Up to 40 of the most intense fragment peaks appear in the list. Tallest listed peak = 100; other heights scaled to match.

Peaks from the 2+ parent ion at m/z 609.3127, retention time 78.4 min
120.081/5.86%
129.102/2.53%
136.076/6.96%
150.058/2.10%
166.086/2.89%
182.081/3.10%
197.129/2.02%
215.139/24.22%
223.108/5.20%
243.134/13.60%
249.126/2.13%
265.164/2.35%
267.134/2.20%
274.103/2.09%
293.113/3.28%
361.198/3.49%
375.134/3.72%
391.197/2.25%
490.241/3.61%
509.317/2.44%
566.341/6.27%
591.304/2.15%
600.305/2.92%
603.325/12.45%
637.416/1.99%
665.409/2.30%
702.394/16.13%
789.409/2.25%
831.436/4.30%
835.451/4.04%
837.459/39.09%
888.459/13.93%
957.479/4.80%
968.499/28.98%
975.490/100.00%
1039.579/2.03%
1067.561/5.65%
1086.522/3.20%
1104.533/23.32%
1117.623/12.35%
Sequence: IESGEVLERW
Reliability: very strong
Mods: none
Precursor error: +1.7 ppm
Intensity explained: 59%
Bond coverage: 8 of 9
Protein: Mitotic spindle assembly checkpoint protein MAD2A (MAD2L1, Q13257)
Location: 91-100
Fragment matches: 215.139: a2, 243.134: b2, 274.103: internal ESG, 361.198: y2, 490.241: y3, 600.305: precursor-18^2, 603.325: y4, 702.394: y5, 831.436: y6, 888.459: y7, 957.479: y8-18, 975.490: y8, 1086.522: y9-18, 1104.533: y9

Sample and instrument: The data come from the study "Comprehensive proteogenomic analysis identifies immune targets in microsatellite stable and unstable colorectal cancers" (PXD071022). Sample species: Homo sapiens. Recorded for this sample: material: primary tumor tissue (sigmoid colon); clinical group: colon adenocarcinoma; extract: HLA class I peptides (W6/32 immunoprecipitation). No enzymatic digestion preceded the measurement of these peptides. Instrument used: Orbitrap Ascend.